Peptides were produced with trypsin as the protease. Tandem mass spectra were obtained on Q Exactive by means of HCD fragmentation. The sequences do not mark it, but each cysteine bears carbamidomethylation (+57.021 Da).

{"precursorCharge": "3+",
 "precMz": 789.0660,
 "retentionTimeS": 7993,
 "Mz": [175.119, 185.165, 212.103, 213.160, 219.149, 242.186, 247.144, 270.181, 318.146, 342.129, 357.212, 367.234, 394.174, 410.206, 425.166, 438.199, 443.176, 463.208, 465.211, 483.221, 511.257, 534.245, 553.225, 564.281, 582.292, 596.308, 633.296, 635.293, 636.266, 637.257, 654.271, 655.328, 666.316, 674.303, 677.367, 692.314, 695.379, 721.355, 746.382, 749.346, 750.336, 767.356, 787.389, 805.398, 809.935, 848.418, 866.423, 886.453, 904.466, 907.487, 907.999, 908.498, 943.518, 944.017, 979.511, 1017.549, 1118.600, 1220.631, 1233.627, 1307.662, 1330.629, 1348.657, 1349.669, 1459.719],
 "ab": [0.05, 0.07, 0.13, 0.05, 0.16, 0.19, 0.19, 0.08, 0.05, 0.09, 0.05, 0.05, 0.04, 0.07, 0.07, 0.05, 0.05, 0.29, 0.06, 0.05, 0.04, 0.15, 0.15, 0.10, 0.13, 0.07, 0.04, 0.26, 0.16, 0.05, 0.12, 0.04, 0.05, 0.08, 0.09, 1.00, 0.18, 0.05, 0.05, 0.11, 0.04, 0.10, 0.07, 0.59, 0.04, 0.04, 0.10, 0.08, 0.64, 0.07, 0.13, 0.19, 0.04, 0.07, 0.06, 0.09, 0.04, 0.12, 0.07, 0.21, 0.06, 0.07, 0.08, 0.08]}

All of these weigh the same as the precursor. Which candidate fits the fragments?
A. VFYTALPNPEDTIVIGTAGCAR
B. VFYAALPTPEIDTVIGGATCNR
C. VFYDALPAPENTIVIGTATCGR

A, VFYTALPNPEDTIVIGTAGCAR. The b and y ions that match come to 18 for A, 4 for B and 3 for C.

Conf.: near certain, 99%
What each peak is:
692.314 → y(7)
904.466 → y(9)
805.398 → y(8)
463.208 → y(4)
635.293 → y(6)
247.144 → b(2)
695.379 → b(6)
219.149 → a(2)
534.245 → y(5)
553.225 → int. PNPED
212.103 → int. PN
582.292 → b(5)
654.271 → int. PNPEDT
564.281 → b(5)-H2O
677.367 → b(6)-H2O
342.129 → int. PED
1017.549 → y(10)
270.181 → int. VIG
1459.719 → y(14)
674.303 → y(7)-H2O
886.453 → y(9)-H2O
1233.627 → y(12)
185.165 → int. IV-CO
787.389 → y(15)++
410.206 → b(3)
1330.629 → b(12)-H2O
438.199 → int. PNPE
443.176 → int. PEDT
175.119 → y(1)
721.355 → y(14)-H2O++
318.146 → y(6)++
213.160 → int. IV
483.221 → int. FYTA
511.257 → b(4)
1118.600 → y(11)
655.328 → int. PEDTIV